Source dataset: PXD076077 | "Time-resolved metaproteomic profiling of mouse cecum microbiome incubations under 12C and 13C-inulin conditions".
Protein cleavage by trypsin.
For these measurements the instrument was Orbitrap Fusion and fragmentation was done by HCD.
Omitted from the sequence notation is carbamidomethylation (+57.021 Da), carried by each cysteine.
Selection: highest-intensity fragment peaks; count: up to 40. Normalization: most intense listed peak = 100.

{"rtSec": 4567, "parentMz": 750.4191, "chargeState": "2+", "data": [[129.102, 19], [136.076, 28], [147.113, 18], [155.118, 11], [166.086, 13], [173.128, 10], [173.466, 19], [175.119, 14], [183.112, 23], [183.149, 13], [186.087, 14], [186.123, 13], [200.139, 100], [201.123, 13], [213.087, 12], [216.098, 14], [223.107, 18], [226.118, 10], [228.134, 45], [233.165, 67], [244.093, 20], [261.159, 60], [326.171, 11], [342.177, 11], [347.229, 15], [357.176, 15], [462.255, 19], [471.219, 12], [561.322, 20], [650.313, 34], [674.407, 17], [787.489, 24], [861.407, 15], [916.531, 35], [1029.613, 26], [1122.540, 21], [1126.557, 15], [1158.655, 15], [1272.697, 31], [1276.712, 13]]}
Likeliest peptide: NLNELELLVDTVK
Conf.: secure
PTMs: none
Elemental formula: C66H114N16O23
Mass error: -0.4 ppm
Share of listed intensity explained: 56%
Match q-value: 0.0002
Observed mass: 1498.824 Da
Peaks accounted for: y1-H2O = 129.102 | y1 = 147.113 | internal TV-CO = 173.128 | internal TV-H2O = 183.112 | a2 = 200.139 | internal TV = 201.123 | internal NE-CO = 216.098 | b2 = 228.134 | internal NE = 244.093 | b3 = 342.177 | y3 = 347.229 | internal LNE = 357.176 | y4 = 462.255 | b4 = 471.219 | y5 = 561.322 | y6 = 674.407 | y7 = 787.489 | y8 = 916.531 | y9 = 1029.613 | y10 = 1158.655 | y11 = 1272.697